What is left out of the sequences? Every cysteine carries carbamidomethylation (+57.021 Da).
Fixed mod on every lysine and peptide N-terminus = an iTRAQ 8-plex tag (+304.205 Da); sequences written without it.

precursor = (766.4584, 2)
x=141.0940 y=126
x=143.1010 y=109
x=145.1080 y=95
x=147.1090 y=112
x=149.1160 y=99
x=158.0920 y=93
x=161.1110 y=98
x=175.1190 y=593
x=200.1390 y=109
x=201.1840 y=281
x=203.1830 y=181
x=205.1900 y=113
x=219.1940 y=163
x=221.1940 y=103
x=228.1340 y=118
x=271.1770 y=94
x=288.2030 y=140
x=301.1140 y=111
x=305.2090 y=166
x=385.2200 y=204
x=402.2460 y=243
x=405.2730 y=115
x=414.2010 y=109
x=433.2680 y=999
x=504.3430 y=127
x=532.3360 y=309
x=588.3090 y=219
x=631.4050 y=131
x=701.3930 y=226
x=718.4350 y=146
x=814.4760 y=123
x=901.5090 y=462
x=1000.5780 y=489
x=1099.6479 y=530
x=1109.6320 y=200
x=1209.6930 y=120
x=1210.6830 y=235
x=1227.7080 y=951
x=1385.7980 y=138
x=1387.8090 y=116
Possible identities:
1. QVVSILGENIR 99%
Elemental formula: C60[13C]7H118N19[15N]O20
Mass error: -0.9 ppm
Source protein: Elongation factor Ts, chloroplastic (tsf, Q9TK50)
Precursor neutral mass: 1530.902 Da
Residues whose order the peaks leave open: G7-E8
Fragment annotation: 158.0920 (y1-NH3), 175.1190 (y1), 200.1390 (int NI-CO), 228.1340 (int NI), 271.1770 (y2-NH3), 288.2030 (y2), 301.1140 (int GEN), 385.2200 (y3-NH3), 402.2460 (y3), 405.2730 (a1), 414.2010 (int LGEN), 433.2680 (b1), 504.3430 (a2), 532.3360 (b2), 588.3090 (y5), 631.4050 (b3), 701.3930 (y6), 718.4350 (b4), 814.4760 (y7), 901.5090 (y8), 1000.5780 (y9), 1099.6479 (y10)

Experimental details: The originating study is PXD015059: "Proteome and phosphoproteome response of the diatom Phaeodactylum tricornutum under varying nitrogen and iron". Sample: Phaeodactylum tricornutum. Recorded for this sample: material: cells. Proteins were proteolysed with trypsin. Instrument = LTQ Orbitrap Velos.